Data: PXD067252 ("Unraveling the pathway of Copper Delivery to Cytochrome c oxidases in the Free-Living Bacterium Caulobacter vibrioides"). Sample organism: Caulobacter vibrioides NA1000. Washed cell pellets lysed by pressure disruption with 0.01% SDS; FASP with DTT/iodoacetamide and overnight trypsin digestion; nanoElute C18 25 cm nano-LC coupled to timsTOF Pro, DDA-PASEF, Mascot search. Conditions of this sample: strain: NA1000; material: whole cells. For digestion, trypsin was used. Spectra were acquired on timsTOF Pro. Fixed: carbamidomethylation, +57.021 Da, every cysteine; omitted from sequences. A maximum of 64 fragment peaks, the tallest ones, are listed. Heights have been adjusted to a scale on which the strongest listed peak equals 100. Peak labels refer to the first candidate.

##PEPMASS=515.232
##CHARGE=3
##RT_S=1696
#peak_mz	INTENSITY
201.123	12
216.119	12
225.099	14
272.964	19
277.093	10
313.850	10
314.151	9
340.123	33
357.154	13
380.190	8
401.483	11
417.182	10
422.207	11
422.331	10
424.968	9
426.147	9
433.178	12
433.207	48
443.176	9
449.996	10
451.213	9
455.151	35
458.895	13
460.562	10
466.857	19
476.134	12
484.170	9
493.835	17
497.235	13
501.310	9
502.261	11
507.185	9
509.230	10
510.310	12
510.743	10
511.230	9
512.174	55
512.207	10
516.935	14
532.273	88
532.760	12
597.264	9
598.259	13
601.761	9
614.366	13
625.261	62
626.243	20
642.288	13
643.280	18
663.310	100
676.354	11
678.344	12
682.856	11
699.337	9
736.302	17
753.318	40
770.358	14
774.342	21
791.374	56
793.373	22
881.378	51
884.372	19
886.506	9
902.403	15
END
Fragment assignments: 663.310 [y5], 532.273 [y4], 625.261 [b6], 791.374 [y6], 512.174 [b5], 881.378 [b8], 433.207 [y3], 753.318 [b7], 455.151 [b4], 340.123 [b3], 774.342 [y6-NH3], 736.302 [b7-NH3], 902.403 [y7-NH3], 225.099 [a2], 509.230 [parent-H2O+++], 451.213 [y7-H2O++], 597.264 [a6]
Rank 1: DHSDGLQQMVEER (99%)
Molecular formula: C61H98N20O25S; Intensity explained: 54%; Cleavages seen: 8 of 12; Organism: Caulobacter vibrioides; Neutral mass: 1542.674 Da; Residues the ladder does not order: D1-S3, E11-R13